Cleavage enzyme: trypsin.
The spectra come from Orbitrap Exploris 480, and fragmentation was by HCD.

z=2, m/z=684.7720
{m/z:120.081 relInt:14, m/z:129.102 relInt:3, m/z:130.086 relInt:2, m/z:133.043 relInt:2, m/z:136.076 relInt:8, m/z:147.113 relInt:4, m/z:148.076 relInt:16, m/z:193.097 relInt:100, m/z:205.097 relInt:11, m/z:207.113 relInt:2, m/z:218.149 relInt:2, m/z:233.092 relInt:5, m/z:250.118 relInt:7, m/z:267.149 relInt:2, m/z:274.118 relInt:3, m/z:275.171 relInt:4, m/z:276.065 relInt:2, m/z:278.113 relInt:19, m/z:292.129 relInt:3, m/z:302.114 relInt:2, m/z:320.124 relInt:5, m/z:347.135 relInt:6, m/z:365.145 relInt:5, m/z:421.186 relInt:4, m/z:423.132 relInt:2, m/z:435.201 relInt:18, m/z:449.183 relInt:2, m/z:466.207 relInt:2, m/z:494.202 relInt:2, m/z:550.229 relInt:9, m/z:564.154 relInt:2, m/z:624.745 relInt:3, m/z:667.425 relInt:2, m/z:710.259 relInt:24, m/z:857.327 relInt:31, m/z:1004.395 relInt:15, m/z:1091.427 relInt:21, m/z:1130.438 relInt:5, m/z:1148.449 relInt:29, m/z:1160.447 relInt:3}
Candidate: (cam)-YGSFFC(cam)DC(cam)GAK (75%)
Neutral mass: 1367.529 Da
Peaks accounted for: 193.097 (a1); 857.327 (y7); 1148.449 (y10); 710.259 (y6); 1091.427 (y9); 278.113 (b2); 435.201 (y4); 1004.395 (y8); 120.081 (immonium F); 550.229 (y5); 136.076 (immonium Y); 250.118 (a2); 347.135 (b3-H2O); 365.145 (b3); 1130.438 (y10-H2O); 275.171 (y3); 147.113 (y1); 292.129 (int GSF); 274.118 (int GSF-H2O); 129.102 (y1-H2O); 130.086 (y1-NH3); 423.132 (int FC(cam)D); 276.065 (int C(cam)D); 218.149 (y2); 494.202 (b4-H2O); 133.043 (immonium C(cam))